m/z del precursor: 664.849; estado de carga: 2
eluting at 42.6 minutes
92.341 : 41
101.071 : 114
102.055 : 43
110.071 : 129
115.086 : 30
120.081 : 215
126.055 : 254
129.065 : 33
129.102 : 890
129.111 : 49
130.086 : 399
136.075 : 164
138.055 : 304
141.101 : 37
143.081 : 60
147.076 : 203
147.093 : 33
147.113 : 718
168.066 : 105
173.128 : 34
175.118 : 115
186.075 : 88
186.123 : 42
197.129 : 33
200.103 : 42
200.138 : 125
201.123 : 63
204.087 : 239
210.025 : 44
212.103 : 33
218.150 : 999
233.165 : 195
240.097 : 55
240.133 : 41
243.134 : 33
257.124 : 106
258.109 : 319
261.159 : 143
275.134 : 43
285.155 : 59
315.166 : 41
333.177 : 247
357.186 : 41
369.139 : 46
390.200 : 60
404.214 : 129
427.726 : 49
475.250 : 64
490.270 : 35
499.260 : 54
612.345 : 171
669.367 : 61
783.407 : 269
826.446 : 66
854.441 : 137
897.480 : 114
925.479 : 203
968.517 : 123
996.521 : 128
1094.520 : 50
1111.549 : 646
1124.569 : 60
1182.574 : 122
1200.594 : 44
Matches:
  RAEAALGNAAADAK (0.99)
PTMs: none
Monoisotopic mass: 1327.6844 Da
Intensity explained: 66%
Backbone bonds with an ion: 10 of 13
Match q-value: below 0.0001
Protein's organism: Danio rerio
Fragment matches:
| m/z | ion |
|---|---|
| 102.06 | immonium E |
| 115.09 | int AA-CO |
| 129.10 | y1-H2O |
| 129.11 | a1 |
| 130.09 | y1-NH3 |
| 143.08 | int AA |
| 147.11 | y1 |
| 200.14 | y2-H2O |
| 201.12 | y2-NH3 |
| 218.15 | y2 |
| 257.12 | int NAA |
| 258.11 | int AAD |
| 285.16 | int LGN |
| 315.17 | y3-H2O |
| 333.18 | y3 |
| 357.19 | b3 |
| 404.21 | y4 |
| 427.73 | b9^2 |
| 475.25 | y5 |
| 499.26 | b5 |
| 612.35 | b6 |
| 669.37 | b7 |
| 783.41 | b8 |
| 826.45 | a9 |
| 854.44 | b9 |
| 925.48 | b10 |
| 996.52 | b11 |
| 1094.52 | b12-NH3 |
| 1111.55 | b12 |
| 1182.57 | b13 |

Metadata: Sample organism: Danio rerio. Sample details: material: whole larvae; time: 6 days post fertilization. Digestion: trypsin. The peptides were measured on Q Exactive.